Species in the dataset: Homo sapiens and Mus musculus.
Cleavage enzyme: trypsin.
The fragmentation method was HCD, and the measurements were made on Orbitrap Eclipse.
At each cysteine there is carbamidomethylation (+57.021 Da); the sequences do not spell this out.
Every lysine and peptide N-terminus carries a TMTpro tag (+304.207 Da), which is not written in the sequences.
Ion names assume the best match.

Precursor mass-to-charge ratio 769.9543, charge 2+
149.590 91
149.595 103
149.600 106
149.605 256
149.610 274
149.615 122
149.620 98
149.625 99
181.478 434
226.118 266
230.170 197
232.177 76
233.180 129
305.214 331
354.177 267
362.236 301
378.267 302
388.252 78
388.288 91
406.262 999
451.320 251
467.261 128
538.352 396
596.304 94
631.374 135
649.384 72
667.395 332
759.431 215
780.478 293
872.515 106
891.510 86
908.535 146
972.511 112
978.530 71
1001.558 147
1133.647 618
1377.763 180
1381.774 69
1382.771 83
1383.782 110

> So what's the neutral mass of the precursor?
M = (m/z − 1.00728) × 2 = 1537.894 Da.

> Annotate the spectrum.
PQ internal 226.118 | whole tag 305.214 | PQQ internal 354.177 | a1 378.267 | b1 406.262 | y1 451.320 | PQQL internal 467.261 | y2 538.352 | PQQLE internal 596.304 | b3 631.374 | y3-H2O 649.384 | y3 667.395 | b4 759.431 | y4 780.478 | b5 872.515 | y5-NH3 891.510 | y5 908.535 | b6 1001.558 | y7 1133.647

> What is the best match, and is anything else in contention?
* TPQQLESK, 99%